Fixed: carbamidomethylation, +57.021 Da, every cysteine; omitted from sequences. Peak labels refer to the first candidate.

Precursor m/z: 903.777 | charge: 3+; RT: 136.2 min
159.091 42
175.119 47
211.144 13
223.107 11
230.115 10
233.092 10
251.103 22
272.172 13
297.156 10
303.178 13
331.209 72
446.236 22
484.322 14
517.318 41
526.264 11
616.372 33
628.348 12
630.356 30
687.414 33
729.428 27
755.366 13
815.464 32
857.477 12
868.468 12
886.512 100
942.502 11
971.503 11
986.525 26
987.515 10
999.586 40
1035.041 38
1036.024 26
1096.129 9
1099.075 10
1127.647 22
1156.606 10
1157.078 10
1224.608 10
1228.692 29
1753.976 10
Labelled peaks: 175.119 is y1 +R, 331.209 is y3 +GV, 446.236 is y4 +D, 630.356 is y6 +LA, 729.428 is y7 +V, 857.477 is y8 +Q, 986.525 is y9 +E, 1035.041 is y20(2+), 1099.075 is y21(2+) +Q, 251.103 is b2 +YS, 233.092 is b2-H2O, 223.107 is a2
Putative peptide: YSFDQGAEADRLEAAVEQVLADGVR [0.90]
Molecular formula: C116H181N33O42; Calculated monoisotopic mass: 2708.3042 Da; Backbone bonds with an ion: 10 of 24; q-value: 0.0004; Observed mass: 2708.309 Da; Order taken from the database: Y1-S2, F3-D4, G6-V16, L20-A21, G23-V24

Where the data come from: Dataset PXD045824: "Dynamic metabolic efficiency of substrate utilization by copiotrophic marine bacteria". Species listed for the study: Alteromonas macleodii and Ruegeria pomeroyi DSS-3. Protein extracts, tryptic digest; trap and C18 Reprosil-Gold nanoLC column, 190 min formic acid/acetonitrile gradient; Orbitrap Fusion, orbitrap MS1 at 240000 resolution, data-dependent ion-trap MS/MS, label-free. Sample details: strain: DSS-3; material: cells; medium: acetate. enzyme=trypsin. Instrument of acquisition: Orbitrap Fusion.